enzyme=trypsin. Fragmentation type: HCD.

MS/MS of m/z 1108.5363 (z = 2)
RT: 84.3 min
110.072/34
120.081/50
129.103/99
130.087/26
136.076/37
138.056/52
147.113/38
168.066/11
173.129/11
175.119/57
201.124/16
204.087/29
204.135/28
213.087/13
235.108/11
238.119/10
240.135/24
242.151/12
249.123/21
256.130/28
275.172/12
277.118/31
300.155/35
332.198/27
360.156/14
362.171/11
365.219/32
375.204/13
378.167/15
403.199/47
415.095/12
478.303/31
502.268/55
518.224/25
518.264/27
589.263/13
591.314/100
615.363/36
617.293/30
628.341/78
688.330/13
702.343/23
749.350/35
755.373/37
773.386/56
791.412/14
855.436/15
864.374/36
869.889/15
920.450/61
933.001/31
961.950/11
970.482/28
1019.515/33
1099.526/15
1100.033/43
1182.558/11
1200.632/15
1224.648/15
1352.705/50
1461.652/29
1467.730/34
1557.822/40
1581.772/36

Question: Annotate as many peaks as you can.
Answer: 147.113 -> y1 | 365.219 -> y3 | 478.303 -> y4 | 615.363 -> y5 | 1224.648 -> y10 | 1352.705 -> y12 | 1467.730 -> y13 | 1581.772 -> y14 | 855.436 -> y15^2+ | 970.482 -> y17^2+ | 277.118 -> b2 | 378.167 -> b3 | 749.350 -> b6 | 864.374 -> b7 | 869.889 -> b15^2+ | 961.950 -> b17^2+ | 129.103 -> y1-H2O | 130.087 -> y1-NH3 | 360.156 -> b3-H2O | 617.293 -> b5-H2O | 249.123 -> a2 | 1099.526 -> p-H2O^2+ | 1100.033 -> p-NH3^2+ | 332.198 -> internal-LAF | 110.072 -> H immonium | 120.081 -> F immonium | 136.076 -> Y immonium

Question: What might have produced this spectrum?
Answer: FETEKNN(+0.98)GAGYFLEHLAFK
Match confidence: almost certain, 99%

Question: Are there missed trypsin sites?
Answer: The count is 1, after K5.